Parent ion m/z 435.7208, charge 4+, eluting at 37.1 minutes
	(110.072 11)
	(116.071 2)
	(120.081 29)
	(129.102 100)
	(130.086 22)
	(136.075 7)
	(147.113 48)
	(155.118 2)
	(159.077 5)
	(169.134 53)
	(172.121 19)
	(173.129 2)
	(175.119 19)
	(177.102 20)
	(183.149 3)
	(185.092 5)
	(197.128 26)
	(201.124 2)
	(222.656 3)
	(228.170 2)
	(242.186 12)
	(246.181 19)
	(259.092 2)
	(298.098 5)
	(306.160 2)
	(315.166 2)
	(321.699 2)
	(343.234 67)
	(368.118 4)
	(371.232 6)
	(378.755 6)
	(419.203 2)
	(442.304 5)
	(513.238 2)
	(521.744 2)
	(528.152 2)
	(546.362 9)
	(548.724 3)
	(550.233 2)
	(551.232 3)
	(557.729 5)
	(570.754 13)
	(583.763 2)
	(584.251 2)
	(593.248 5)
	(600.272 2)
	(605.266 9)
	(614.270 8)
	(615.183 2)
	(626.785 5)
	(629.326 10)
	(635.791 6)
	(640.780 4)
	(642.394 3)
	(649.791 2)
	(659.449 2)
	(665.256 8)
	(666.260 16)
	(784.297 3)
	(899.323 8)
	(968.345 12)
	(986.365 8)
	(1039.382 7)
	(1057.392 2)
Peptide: LKEEIC[Carbamidomethyl]HDDSAVPVK
Conf.: secure, 99%
Mods: carbamidomethylation on C6 | Monoisotopic mass: 1738.8560 Da | Intensity explained: 52% | From protein: phosphoenolpyruvate carboxykinase (ATP) (A0A3Q7JCG7) | Organism: Solanum lycopersicum | Stretches of unproven order: L1-K2, E4-D8
What each peak is:
	(110.072 11) [immonium H]
	(116.071 2) [?]
	(120.081 29) [?]
	(129.102 100) [y1-18]
	(130.086 22) [y1-17]
	(136.075 7) [?]
	(147.113 48) [y1]
	(155.118 2) [?]
	(159.077 5) [?]
	(169.134 53) [?]
	(172.121 19) [y3^2]
	(173.129 2) [?]
	(175.119 19) [?]
	(177.102 20) [?]
	(183.149 3) [?]
	(185.092 5) [?]
	(197.128 26) [?]
	(201.124 2) [?]
	(222.656 3) [?]
	(228.170 2) [y2-18]
	(242.186 12) [b2]
	(246.181 19) [y2]
	(259.092 2) [?]
	(298.098 5) [?]
	(306.160 2) [?]
	(315.166 2) [?]
	(321.699 2) [?]
	(343.234 67) [y3]
	(368.118 4) [int HDD]
	(371.232 6) [b3]
	(378.755 6) [?]
	(419.203 2) [?]
	(442.304 5) [y4]
	(513.238 2) [b8^2]
	(521.744 2) [?]
	(528.152 2) [int C[Carbamidomethyl]HDD]
	(546.362 9) [?]
	(548.724 3) [?]
	(550.233 2) [?]
	(551.232 3) [?]
	(557.729 5) [?]
	(570.754 13) [b9^2]
	(583.763 2) [?]
	(584.251 2) [?]
	(593.248 5) [?]
	(600.272 2) [?]
	(605.266 9) [b10-18^2]
	(614.270 8) [b10^2]
	(615.183 2) [?]
	(626.785 5) [?]
	(629.326 10) [?]
	(635.791 6) [?]
	(640.780 4) [b11-18^2]
	(642.394 3) [?]
	(649.791 2) [b11^2]
	(659.449 2) [?]
	(665.256 8) [?]
	(666.260 16) [?]
	(784.297 3) [?]
	(899.323 8) [?]
	(968.345 12) [?]
	(986.365 8) [?]
	(1039.382 7) [?]
	(1057.392 2) [?]

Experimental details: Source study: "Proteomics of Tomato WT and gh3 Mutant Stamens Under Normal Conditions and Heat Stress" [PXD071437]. The sample derives from Solanum lycopersicum. Proteomes of tomato Micro-Tom wild type and gh3 mutant stamens are compared. Stamens from 10 mm buds were sampled under normal conditions and after 5 days of heat stress. The design tests genotype and heat effects. Conditions of this sample: strain: Micro-Tom; material: stamens from 10 mm floral buds. Cleaved with trypsin. The instrument was Q Exactive.